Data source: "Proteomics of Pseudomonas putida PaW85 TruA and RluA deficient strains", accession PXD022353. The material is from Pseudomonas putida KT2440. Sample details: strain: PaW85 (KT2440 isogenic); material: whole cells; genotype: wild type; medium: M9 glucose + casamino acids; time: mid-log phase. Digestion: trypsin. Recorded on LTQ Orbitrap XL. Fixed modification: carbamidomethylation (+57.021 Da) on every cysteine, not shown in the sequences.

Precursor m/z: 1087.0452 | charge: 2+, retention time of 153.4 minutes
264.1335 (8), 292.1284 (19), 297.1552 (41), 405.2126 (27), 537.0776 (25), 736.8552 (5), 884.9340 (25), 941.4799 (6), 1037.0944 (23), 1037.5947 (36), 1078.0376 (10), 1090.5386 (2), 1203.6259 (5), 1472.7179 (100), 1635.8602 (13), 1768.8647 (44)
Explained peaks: a2 (264.13), b2 (292.13), int(PAQ) (297.16), b3 (405.21), y17 2+ (884.93), y18 2+ (941.48), prec-H2O 2+ (1078.04), y10 (1090.54), y11 (1203.63), y14 (1472.72), y17 (1768.86)
Candidate: QYLPAQPGDIETTEGEVIGR
Assignment confidence: highly likely
Competing matches: none
Calculated monoisotopic mass: 2172.0699 Da | Intensity explained: 74% | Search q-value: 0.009 | Species: Pseudomonas putida | Residues whose order the peaks leave open: Q1-Y2, P4-Q6, P7-D9, E11-R20